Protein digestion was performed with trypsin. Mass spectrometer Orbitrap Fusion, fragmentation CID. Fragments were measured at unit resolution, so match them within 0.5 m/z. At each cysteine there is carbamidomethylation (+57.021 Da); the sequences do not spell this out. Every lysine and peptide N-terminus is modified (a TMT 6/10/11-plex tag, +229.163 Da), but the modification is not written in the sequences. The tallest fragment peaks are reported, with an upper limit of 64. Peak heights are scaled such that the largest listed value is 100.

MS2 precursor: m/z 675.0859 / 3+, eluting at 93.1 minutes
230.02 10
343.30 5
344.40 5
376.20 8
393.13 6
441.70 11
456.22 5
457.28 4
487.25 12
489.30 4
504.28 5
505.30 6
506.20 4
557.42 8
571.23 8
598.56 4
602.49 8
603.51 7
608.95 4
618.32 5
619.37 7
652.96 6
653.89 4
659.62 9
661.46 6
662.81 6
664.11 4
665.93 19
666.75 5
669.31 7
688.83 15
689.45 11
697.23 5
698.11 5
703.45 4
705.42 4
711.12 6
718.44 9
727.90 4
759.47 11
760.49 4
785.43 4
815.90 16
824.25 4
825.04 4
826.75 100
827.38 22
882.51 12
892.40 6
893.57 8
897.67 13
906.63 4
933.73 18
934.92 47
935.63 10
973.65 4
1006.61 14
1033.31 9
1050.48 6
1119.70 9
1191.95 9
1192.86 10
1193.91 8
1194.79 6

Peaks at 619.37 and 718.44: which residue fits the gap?
The residue matching the gap of 99.07 is valine (V), residue mass 99.07.

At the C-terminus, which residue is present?
Lysine [K].

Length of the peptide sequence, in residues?
Its length is 14 residues.

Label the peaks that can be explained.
{"376.20": "y1 +K", "504.28": "y2 +Q", "785.43": "y5 +PPS", "882.51": "y6 +P", "441.70": "y6(2+)", "1050.48": "y8 +PA", "759.47": "y12(2+)", "619.37": "b3 +YLI", "718.44": "b4 +V", "973.65": "b6 +VR", "935.63": "y7-H2O", "659.62": "b10-H2O(2+)", "487.25": "y2-NH3 or b6(2+)"}

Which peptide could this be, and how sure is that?
YLIVVRPAPPPSQK
Probability correct: 99%

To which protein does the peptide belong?
Target of Nesh-SH3 (ABI3BP, Q7Z7G0), residues 92 to 105.

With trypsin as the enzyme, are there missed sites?
Zero.

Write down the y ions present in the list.
y1, y2, y5, y6, y8 and y12.